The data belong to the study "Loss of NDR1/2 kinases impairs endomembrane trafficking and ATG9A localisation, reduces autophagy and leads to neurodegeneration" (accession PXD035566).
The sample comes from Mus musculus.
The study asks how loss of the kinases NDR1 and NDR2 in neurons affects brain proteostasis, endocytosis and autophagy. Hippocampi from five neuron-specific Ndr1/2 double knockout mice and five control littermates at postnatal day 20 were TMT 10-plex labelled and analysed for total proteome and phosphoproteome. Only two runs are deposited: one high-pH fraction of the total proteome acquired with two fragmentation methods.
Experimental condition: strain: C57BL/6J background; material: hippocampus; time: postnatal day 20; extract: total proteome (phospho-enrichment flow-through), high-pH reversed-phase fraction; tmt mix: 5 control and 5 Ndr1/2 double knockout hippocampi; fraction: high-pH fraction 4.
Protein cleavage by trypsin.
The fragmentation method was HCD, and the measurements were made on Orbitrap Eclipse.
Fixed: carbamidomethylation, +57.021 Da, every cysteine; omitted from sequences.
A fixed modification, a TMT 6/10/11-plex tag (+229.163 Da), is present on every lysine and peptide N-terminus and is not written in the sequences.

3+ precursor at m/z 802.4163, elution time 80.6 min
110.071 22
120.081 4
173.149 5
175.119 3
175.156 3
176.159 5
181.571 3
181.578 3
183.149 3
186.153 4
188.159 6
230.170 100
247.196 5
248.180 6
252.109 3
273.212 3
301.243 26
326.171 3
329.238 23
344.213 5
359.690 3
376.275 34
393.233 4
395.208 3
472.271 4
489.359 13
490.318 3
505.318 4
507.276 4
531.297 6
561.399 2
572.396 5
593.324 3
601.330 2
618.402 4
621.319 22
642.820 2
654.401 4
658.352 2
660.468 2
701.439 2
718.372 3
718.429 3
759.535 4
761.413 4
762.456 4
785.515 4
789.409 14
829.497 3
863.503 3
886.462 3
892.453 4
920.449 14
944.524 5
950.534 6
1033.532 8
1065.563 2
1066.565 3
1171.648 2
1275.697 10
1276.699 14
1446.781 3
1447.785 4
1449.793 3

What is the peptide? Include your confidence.
YNNPAMLHNIDQEM[Oxidation]LK - 98%

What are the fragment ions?
376.275 y1 +K | 489.359 y2 +L | 393.233 b1 +Y | 507.276 b2 +N | 621.319 b3 +N | 718.372 b4 +P | 789.409 b5 +A | 920.449 b6 +M | 1033.532 b7 +L | 642.820 b9++ +HN | 572.396 y3-CH4SO | 701.439 y4-CH4SO | 829.497 y5-CH4SO | 944.524 y6-CH4SO | 1171.648 y8-CH4SO | 593.324 a3 | 761.413 a5 | 892.453 a6 | 110.071 imm(H) | 230.170 tag ion
Further peaks fit a co-eluting peptide: VPLDSTGSELK/2 at m/z 802.47, with 618.402 y3 | 654.401 b4 | 762.456 y5 | 863.503 y6 | 950.534 y7 | 1065.563 y8 | 1275.697 y10